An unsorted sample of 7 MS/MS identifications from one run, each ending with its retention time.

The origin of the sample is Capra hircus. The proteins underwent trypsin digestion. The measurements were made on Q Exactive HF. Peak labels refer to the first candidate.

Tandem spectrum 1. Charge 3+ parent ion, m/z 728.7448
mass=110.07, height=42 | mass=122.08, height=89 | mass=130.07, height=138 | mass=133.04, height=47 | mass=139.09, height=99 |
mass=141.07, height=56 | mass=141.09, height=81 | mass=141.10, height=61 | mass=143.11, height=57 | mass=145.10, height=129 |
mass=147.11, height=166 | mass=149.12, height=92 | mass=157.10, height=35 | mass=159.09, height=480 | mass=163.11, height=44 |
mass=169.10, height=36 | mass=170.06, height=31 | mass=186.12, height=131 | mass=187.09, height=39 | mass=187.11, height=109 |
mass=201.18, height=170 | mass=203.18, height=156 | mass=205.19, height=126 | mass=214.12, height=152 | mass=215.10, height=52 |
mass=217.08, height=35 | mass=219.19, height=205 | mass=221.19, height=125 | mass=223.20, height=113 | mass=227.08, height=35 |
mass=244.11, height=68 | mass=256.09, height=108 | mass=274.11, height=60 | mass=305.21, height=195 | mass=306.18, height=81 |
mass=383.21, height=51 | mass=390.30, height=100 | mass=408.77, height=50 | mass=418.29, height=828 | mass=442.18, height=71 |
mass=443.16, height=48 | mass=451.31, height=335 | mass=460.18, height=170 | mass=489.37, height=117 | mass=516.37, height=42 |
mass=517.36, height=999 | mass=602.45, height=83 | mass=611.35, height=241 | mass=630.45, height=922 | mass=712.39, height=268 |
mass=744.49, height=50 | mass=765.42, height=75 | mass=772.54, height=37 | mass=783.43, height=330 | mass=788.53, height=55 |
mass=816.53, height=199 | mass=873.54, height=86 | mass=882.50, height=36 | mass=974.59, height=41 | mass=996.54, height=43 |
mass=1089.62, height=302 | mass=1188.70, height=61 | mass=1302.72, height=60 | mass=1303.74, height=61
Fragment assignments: y1+ +K(+304.21) (451.31), y2+ +C(+57.02) (611.35), y2++ (306.18), y3+ +T (712.39), y4+ +A (783.43), y5+ +V (882.50), y6+ +N (996.54), b1+ +(+304.21)-L (418.29), b2+ +V (517.36), b3+ +I (630.45), b4+ +W (816.53), b5+ +G (873.54), b6+ +T (974.59), b7+ +D (1089.62), b8+ +V (1188.70), b9+ +N (1302.72), y4-H2O+ (765.42), y4-H2O++ (383.21), a1+ (390.30), a2+ (489.37), a3+ (602.45), a4+ (788.53), internal VN-CO (186.12), internal DV-CO (187.11), internal VN (214.12), internal DV (215.10), internal TD (217.08), internal WG (244.11), internal WGTD (460.18), immonium C(cam) (133.04), immonium W (159.09), whole tag (305.21)
Plausible peptides: {"(+304.21)-LVIWGTDVNVATC(+57.02)K(+304.21)": "99%"}
Elution time: 51.8 minutes

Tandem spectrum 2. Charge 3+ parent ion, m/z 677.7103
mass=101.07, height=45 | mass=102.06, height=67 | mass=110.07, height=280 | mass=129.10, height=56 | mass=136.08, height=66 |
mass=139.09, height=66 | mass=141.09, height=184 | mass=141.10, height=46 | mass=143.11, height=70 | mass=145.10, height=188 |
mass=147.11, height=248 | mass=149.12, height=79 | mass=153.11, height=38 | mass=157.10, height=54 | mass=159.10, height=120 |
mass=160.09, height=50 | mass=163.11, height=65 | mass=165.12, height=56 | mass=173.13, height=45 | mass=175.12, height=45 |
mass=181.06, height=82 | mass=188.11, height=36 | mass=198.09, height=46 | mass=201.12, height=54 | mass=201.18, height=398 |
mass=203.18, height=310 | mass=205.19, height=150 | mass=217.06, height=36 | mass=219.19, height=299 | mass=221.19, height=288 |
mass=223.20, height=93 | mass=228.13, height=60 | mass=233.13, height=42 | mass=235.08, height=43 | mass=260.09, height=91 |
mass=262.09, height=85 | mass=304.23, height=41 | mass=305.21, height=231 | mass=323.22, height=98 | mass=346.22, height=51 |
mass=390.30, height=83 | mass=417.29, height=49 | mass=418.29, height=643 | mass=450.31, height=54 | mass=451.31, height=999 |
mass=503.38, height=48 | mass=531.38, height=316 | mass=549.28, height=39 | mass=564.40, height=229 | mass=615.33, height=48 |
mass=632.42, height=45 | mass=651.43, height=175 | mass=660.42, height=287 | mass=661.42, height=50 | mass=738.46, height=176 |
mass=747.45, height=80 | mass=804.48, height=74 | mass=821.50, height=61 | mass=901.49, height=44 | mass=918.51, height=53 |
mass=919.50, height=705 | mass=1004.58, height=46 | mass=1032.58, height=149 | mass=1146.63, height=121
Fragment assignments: y1+ +K(+304.21) (451.31), y2+ +I (564.40), y3+ +S (651.43), y4+ +S (738.46), b1+ +(+304.21)-L (418.29), b2+ +L (531.38), b3+ +E (660.42), b4+ +S (747.45), b6+ +GD (919.50), b7+ +L (1032.58), b8+ +N (1146.63), y5-CH4SO+ (821.50), b6-H2O+ (901.49), a1+ (390.30), a2+ (503.38), a3+ (632.42), internal SI-CO (173.13), internal SI (201.12), internal M(+15.99)S-H2O (217.06), internal LN (228.13), internal M(+15.99)S (235.08), internal SGD (260.09), internal NM(+15.99) (262.09), immonium E (102.06), whole tag (305.21)
Plausible peptides: {"(+304.21)-LLESGDLNM(+15.99)SSIK(+304.21)": "99%"}
Elution time: 43.3 minutes

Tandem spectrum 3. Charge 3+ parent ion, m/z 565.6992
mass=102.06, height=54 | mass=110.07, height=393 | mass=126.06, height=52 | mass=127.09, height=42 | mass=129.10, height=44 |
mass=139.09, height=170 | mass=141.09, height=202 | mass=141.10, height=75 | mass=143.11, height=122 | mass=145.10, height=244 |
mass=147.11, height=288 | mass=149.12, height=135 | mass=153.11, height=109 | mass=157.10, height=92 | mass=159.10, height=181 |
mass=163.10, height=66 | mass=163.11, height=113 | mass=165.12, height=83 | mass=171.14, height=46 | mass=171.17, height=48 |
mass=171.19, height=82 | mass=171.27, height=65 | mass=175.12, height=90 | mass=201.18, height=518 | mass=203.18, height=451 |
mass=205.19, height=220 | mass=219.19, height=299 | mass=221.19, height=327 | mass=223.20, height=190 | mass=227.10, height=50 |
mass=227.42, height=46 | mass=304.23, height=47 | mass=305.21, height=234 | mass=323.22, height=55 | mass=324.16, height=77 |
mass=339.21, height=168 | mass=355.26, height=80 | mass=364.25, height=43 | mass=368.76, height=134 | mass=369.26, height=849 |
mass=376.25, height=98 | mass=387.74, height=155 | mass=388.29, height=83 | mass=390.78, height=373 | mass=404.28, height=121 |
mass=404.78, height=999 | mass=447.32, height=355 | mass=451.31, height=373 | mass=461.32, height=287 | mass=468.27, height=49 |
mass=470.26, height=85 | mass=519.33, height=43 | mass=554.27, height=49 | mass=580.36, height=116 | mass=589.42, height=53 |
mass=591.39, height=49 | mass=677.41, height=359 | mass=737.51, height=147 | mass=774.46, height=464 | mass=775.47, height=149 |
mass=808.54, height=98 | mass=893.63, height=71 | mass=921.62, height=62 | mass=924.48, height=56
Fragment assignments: y1+ +K(+304.21) (451.31), y2+ +E (580.36), y3+ +P (677.41), y3++ (339.21), y4+ +P (774.46), y4++ (387.74), b1+ +(+304.21)-K(+304.21) (737.51), b1++ (369.26), b2+ +A (808.54), b2++ (404.78), b3+ +L (921.62), b3++ (461.32), a3+ (893.63), immonium E (102.06), whole tag (305.21)
Plausible peptides: {"(+304.21)-K(+304.21)ALPPEK(+304.21)": "99%"}
Elution time: 26.3 minutes

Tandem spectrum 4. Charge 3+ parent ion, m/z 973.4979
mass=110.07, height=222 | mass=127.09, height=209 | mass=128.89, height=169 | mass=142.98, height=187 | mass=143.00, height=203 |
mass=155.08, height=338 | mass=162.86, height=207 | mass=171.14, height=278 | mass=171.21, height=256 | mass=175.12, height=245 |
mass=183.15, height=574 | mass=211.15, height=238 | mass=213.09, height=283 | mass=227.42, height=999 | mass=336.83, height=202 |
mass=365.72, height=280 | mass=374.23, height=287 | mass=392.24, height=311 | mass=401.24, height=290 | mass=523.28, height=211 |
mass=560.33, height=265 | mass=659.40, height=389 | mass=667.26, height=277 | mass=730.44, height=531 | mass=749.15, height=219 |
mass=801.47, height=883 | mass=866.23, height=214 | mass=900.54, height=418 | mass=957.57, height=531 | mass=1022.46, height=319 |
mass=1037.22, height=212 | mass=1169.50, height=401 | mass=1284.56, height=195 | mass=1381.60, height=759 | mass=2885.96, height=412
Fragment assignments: y1+ +R (175.12), y5+ (667.26), y8+ +NQI (1022.46), y9+ +F (1169.50), y10+ +D (1284.56), y11+ +P (1381.60), b1+ +(+304.21)-S (392.24), b3+ +PA (560.33), b4+ +V (659.40), b5+ +A (730.44), b6+ +A (801.47), b7+ +V (900.54), b8+ +G (957.57), internal GP-CO (127.09), internal GP (155.08), internal PD (213.09)
Plausible peptides: {"(+304.21)-SPAVAAVGPIEQLPDFNQIC(+57.02)SNMR": "99%"}
Elution time: 55.6 minutes

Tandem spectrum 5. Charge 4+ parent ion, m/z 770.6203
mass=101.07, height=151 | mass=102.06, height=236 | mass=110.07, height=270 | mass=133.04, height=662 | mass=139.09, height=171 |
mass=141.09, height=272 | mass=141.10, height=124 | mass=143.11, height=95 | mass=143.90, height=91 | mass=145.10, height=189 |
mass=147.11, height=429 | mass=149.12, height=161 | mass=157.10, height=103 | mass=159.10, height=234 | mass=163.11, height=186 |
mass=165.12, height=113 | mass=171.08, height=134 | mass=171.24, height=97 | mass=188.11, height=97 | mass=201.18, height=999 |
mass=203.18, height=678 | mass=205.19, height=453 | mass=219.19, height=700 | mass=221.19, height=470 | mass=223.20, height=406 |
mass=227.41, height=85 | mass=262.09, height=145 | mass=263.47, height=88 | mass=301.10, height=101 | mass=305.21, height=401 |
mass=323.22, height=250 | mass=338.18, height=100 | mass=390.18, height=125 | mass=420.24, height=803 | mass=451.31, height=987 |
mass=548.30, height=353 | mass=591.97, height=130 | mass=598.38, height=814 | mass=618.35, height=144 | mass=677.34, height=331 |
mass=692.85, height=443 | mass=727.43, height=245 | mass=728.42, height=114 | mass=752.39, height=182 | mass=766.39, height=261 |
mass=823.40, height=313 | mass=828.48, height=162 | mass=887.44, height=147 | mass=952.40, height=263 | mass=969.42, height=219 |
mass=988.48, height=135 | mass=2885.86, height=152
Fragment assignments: y1+ +K(+304.21) (451.31), y2+ +F (598.38), y3+ +E (727.43), y4+ +T (828.48), b1+ +(+304.21)-D (420.24), b2+ +Q (548.30), b3+ +E (677.34), b5+ +C(+57.02)D (952.40), b6++ +K(+304.21) (692.85), b7++ +F (766.39), b8++ +N (823.40), b9++ +Q (887.44), internal FNQ (390.18), immonium Q (101.07), immonium E (102.06), immonium C(cam) (133.04)
Plausible peptides: {"(+304.21)-DQEC(+57.02)DK(+304.21)FNQC(+57.02)GTC(+57.02)TEFK(+304.21)": "99%"}
Elution time: 32.6 minutes

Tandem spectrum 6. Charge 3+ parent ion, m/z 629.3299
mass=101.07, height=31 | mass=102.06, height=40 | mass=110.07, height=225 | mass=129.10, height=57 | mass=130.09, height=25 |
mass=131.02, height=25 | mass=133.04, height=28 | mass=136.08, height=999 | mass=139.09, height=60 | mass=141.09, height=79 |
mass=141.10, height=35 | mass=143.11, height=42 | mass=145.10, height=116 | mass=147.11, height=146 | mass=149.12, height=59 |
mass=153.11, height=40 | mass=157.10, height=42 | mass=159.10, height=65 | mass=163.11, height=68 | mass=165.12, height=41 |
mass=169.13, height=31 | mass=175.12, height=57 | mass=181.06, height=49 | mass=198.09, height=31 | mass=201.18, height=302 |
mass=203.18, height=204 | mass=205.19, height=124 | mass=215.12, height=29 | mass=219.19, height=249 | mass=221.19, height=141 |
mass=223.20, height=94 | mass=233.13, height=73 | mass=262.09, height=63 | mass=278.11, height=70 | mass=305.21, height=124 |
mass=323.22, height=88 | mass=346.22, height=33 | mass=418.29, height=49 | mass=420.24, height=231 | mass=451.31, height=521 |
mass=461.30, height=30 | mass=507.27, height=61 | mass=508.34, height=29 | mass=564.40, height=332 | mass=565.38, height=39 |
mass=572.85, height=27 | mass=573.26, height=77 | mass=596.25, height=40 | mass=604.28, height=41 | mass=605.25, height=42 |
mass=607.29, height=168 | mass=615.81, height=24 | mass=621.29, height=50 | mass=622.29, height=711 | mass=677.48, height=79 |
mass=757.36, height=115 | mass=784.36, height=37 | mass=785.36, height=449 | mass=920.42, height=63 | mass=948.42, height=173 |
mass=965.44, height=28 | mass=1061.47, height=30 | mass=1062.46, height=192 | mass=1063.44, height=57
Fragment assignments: y1+ +K(+304.21) (451.31), y2+ +L (564.40), y3+ +L (677.48), b1+ +(+304.21)-D (420.24), b2+ +S (507.27), b3+ +D (622.29), b4+ +Y (785.36), b5+ +Y (948.42), b6+ +N (1062.46), b3-H2O+ (604.28), a4+ (757.36), a5+ (920.42), internal YN (278.11), immonium Y (136.08), whole tag (305.21)
Plausible peptides: {"(+304.21)-DSDYYNM(+15.99)LLK(+304.21)": "99%"}
Elution time: 40.5 minutes

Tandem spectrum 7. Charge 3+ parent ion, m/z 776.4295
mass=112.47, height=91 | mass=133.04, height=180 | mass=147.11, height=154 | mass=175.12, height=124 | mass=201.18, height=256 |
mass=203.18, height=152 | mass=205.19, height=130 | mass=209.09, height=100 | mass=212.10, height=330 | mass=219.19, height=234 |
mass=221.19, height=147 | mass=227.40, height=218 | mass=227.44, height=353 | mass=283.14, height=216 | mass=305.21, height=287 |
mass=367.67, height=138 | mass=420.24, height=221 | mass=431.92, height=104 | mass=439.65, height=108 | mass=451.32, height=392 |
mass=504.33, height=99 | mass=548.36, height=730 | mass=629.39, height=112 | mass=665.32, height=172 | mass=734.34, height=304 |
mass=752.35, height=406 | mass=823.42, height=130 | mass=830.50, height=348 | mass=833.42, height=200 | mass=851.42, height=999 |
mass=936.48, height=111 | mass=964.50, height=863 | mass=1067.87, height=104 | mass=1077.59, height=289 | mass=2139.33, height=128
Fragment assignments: y1+ +K(+304.21) (451.32), y2+ +P (548.36), y5+ +PNA (830.50), b1+ +(+304.21)-D (420.24), b3+ +NM (665.32), b4+ +S (752.35), b5+ +V (851.42), b6+ +I (964.50), b7+ +L (1077.59), b4-H2O+ (734.34), a5+ (823.42), internal PNA (283.14), immonium C(cam) (133.04)
Plausible peptides: {"(+304.21)-DNMSVILIC(+57.02)FPNAPK(+304.21)": "99%"}
Elution time: 55.2 minutes